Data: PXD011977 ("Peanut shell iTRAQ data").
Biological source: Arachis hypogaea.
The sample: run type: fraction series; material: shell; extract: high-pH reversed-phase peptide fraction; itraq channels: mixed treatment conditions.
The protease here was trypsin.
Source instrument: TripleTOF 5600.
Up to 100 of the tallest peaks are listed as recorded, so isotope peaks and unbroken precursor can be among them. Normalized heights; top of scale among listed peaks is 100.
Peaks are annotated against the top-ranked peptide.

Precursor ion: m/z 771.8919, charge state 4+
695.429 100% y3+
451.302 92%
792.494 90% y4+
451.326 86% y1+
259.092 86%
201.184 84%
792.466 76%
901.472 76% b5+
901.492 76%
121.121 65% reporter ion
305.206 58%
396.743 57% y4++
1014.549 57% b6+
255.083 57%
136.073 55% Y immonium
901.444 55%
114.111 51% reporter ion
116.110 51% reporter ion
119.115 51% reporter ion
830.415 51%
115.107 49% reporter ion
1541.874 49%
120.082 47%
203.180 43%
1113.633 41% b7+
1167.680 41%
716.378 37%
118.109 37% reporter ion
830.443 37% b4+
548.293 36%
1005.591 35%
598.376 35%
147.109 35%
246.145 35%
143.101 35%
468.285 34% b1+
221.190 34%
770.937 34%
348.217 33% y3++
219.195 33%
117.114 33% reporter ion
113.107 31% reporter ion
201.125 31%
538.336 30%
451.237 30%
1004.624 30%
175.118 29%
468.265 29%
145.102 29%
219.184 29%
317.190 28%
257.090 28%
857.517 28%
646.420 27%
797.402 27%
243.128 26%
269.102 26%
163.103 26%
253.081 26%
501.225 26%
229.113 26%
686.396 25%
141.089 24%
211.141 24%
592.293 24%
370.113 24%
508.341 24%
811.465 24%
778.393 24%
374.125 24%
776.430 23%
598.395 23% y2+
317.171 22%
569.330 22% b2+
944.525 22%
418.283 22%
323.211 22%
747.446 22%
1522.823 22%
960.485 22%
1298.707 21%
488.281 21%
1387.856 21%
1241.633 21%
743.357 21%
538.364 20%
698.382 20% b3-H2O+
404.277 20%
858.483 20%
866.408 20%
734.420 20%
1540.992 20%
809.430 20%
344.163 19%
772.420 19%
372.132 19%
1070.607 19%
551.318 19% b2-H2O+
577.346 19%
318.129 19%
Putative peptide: [iTRAQ8plex]-YTFNALVSQQDLDDTYNPPFK[iTRAQ8plex], probability 0.99
Mods: an iTRAQ 8-plex tag on the N-terminus and an iTRAQ 8-plex tag on K21 | Formula: C127[13C]14H210N32[15N]2O43 | Error: -10.2 ppm | Bond coverage: 10 of 20 | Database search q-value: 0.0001 | Protein: Fibronectin type III-like domain-containing protein (Ahy_A03g010535, A0A445DMM1) | Protein's organism: Arachis hypogaea | Precursor neutral mass: 3083.538 Da | Stretches of unproven order: F3-N4, S8-N17